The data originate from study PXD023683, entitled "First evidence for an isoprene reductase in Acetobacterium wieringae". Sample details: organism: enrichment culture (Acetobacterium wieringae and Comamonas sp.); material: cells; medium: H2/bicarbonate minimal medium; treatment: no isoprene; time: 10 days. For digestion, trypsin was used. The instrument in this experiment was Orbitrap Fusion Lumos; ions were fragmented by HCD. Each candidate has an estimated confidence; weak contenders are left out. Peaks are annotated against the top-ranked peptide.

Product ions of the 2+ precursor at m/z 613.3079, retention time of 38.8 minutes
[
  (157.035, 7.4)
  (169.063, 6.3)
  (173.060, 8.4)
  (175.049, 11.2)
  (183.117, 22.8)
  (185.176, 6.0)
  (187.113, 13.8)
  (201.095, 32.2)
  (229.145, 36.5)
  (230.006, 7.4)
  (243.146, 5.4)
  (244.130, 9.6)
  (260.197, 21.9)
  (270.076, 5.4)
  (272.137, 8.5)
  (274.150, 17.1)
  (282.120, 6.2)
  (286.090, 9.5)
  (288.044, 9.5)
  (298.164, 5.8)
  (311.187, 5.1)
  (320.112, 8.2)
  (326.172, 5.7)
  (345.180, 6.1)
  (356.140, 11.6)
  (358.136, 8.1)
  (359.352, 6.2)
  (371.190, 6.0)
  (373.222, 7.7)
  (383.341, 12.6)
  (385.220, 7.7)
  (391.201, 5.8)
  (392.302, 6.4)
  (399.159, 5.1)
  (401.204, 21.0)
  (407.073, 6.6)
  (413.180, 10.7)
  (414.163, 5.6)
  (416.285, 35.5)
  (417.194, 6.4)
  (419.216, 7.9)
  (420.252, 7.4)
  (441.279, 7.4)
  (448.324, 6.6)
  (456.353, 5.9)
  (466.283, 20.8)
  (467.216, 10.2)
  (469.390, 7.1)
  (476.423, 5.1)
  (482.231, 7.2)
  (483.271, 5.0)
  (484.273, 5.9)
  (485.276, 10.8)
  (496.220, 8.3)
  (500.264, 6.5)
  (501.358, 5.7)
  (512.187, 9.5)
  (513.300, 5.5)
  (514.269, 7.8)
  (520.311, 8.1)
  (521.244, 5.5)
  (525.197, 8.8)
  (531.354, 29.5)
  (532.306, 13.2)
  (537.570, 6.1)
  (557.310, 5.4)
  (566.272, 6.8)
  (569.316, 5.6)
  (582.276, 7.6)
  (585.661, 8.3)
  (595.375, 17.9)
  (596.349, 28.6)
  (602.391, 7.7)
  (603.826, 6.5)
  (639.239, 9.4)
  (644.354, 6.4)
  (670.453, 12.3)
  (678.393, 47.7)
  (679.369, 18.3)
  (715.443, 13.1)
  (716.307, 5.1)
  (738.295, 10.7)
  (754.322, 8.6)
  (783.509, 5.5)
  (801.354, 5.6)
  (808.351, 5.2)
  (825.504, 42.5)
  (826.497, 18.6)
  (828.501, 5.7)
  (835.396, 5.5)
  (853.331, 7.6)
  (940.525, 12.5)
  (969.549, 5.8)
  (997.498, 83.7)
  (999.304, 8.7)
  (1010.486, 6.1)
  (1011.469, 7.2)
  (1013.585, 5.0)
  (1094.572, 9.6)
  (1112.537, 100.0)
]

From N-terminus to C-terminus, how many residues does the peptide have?
Residue count: 11.

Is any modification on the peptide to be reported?
No, none to report.

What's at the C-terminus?
K = lysine.

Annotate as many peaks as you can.
y2 (260.197); y4 (416.285); y5-H2O (513.300); DFFD internal (525.197); y6 (678.393); y9 (997.498); y10 (1112.537)

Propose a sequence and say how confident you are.
LDGDFFDGVLK [0.99]

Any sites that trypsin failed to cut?
Zero.